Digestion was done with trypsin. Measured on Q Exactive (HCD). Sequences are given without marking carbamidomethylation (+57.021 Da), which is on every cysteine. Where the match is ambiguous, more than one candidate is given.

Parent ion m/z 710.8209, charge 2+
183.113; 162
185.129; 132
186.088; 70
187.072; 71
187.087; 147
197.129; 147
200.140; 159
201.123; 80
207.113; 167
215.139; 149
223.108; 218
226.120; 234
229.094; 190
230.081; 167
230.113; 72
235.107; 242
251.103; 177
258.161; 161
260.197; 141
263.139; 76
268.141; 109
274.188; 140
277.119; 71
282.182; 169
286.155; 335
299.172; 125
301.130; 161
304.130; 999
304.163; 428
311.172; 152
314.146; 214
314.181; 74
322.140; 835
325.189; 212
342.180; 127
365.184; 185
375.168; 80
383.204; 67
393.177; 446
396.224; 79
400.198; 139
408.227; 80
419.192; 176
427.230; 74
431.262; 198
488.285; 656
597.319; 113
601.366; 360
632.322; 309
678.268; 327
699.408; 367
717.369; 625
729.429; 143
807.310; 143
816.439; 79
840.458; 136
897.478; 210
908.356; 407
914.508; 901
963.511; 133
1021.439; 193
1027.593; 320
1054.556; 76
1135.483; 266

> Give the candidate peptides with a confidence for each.
VWNITEGSDDER - firm

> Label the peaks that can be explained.
y2: 304.16
y3: 419.19
y6: 678.27
y7: 807.31
y8: 908.36
y9: 1021.44
y10: 1135.48
b2: 286.16
b3: 400.20
b2-H2O: 268.14
a2: 258.16

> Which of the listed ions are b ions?
b2 and b3.

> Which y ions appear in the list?
y2, y3, y6, y7, y8, y9 and y10.

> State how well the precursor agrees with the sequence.
By calculation the m/z is 710.8206, which means an error of +0.4 ppm.

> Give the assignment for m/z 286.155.
m/z 286.155: b2, the first 2 residues (VW), charge 1+.